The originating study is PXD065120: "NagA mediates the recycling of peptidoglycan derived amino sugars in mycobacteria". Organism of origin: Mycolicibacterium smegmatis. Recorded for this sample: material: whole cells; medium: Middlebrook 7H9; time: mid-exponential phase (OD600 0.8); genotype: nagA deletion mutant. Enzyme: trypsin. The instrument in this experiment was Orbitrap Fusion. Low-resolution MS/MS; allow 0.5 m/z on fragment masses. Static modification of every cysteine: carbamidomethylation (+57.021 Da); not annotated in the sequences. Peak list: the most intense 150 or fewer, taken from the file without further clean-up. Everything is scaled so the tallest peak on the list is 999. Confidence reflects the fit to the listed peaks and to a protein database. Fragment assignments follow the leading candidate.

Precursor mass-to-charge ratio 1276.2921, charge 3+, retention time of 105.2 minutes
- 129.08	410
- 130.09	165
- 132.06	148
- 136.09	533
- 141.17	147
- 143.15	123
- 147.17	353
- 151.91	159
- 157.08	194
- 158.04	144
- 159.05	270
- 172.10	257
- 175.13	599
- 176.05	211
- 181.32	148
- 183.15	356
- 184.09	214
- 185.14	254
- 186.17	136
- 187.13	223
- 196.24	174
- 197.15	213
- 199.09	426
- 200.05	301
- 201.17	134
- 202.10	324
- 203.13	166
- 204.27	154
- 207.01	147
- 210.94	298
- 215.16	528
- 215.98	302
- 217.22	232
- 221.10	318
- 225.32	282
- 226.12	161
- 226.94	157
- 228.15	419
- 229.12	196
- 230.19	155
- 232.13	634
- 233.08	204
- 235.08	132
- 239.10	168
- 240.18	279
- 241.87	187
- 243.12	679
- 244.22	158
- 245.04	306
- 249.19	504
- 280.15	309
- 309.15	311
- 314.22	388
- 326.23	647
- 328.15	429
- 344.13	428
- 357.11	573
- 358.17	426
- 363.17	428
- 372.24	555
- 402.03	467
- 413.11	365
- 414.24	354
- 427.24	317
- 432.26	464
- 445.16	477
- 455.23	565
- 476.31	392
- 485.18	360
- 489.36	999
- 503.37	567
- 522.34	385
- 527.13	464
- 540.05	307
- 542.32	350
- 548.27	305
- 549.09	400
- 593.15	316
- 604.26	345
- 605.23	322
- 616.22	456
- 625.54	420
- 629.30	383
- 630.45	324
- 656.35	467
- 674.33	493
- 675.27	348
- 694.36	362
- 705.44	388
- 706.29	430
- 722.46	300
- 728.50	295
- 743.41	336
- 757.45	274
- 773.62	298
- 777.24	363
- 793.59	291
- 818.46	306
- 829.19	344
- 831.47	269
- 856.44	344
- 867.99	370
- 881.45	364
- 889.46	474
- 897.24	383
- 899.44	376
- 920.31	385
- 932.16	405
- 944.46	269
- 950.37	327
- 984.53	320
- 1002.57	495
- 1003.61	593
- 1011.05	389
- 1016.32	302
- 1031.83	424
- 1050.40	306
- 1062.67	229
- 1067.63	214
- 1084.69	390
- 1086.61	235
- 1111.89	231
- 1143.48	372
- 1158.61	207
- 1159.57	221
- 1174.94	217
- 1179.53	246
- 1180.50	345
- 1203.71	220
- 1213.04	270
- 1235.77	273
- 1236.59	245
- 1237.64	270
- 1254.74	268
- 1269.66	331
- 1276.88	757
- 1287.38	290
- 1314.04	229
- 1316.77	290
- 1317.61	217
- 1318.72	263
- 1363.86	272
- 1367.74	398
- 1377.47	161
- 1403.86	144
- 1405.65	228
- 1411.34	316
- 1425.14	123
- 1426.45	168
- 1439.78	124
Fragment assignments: 157.08 is y1-H2O+, 175.13 is y1+, 215.16 is a2+, 232.13 is y2+, 243.12 is b2+, 344.13 is b3+, 489.36 is y4+, 604.26 is y5+, 705.44 is y6+, 818.46 is y7+, 889.46 is y8+, 1002.57 is y9+, 1158.61 is y11+, 1159.57 is b11-NH3+, 1213.04 is b22++, 1316.77 is y13+, 1317.61 is y13+ isotope, 1363.86 is b26++, 1403.86 is y14+, 1425.14 is y27++
Interpretation: ELTFNSAQSPTEVEQQFTDALSSGTGVLALTDEKGR, 90%
Modifications: none | Formula: C163H260N44O62 | Calculated monoisotopic mass: 3825.8545 Da | Error: -0.0 ppm | Backbone bonds with an ion: 15 of 35 | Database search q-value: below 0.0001 | Source protein: ATP-binding protein (MSMEG_1934, A0QTR2) | Location: 13-48 | Species: Mycolicibacterium smegmatis | Order taken from the database: E1-L2, F4-S9, P10-S22, G24-T25, E33-K34